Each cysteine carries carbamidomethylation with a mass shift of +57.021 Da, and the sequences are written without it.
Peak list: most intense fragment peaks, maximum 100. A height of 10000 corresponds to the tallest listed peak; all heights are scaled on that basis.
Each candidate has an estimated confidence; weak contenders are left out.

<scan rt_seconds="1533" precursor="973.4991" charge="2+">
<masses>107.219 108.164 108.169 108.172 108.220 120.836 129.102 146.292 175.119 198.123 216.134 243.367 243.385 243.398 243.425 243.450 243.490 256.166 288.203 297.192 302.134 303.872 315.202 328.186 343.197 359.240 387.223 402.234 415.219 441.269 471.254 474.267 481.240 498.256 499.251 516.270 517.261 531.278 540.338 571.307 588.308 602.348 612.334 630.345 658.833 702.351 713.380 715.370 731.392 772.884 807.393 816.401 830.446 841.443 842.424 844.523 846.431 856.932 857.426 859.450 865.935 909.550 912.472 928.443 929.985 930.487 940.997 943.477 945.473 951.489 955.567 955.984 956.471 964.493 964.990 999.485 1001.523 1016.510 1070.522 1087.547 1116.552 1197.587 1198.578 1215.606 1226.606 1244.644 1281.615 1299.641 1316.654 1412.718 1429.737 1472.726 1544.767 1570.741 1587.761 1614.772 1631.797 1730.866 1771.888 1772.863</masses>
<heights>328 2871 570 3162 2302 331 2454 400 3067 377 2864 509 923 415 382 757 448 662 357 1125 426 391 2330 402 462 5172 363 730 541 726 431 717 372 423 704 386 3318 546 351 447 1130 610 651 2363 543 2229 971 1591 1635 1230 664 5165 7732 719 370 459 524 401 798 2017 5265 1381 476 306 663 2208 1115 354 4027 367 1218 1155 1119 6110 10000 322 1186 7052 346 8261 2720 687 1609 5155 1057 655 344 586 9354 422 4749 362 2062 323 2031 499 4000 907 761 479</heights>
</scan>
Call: SKVSDLTQAAN[+0.9840]KNNDALR
Estimated probability: 0.99
Mods: deamidation on N11; Calculated mass: 1944.9865 Da; Mass error: -1.5 ppm; Intensity explained: 81%; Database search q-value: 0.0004; Protein: Desmin (DES, P17661); Protein positions: 298-315; Organism: Homo sapiens; Stretches of unproven order: none
Interpreted peaks: 175.119 [y1]; 288.203 [y2]; 359.240 [y3]; 474.267 [y4]; 588.308 [y5]; 702.351 [y6]; 830.446 [y7]; 945.473 [y8]; 1016.510 [y9]; 1087.547 [y10]; 1215.606 [y11]; 1316.654 [y12]; 658.833 [y12²⁺]; 1429.737 [y13]; 715.370 [y13²⁺]; 1544.767 [y14]; 772.884 [y14²⁺]; 1631.797 [y15]; 816.401 [y15²⁺]; 1730.866 [y16]; 865.935 [y16²⁺]; 929.985 [y17²⁺]; 216.134 [b2]; 315.202 [b3]; 402.234 [b4]; 517.261 [b5]; 630.345 [b6]; 731.392 [b7]; 859.450 [b8]; 930.487 [b9]; 1001.523 [b10]; 1116.552 [b11]; 1244.644 [b12]; 1472.726 [b14]; 1587.761 [b15]; 1771.888 [b17]; 928.443 [y8-NH3]; 999.485 [y9-NH3]; 1070.522 [y10-NH3]; 1197.587 [y11-H2O]; 1198.578 [y11-NH3]; 1412.718 [y13-NH3]; 1614.772 [y15-NH3]; 807.393 [y15-H2O²⁺]; 856.932 [y16-H2O²⁺]; 857.426 [y16-NH3²⁺]; 198.123 [b2-H2O]; 297.192 [b3-H2O]; 499.251 [b5-H2O]; 612.334 [b6-H2O]; 713.380 [b7-H2O]; 841.443 [b8-H2O]; 842.424 [b8-NH3]; 912.472 [b9-H2O]; 1570.741 [b15-NH3]; 602.348 [a6]; 964.493 [parent-H2O²⁺]; 964.990 [parent-NH3²⁺]; 302.134 [int VSD]; 343.197 [int LTQ]; 415.219 [int VSDL]

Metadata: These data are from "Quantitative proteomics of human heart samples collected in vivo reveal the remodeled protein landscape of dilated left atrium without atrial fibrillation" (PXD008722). The sample material stems from Homo sapiens. Recorded for this sample: material: right atrium biopsy; clinical group: mitral valve regurgitation; fraction: 1. Proteolysis: trypsin. The instrument in this experiment was Q Exactive; ions were fragmented by HCD.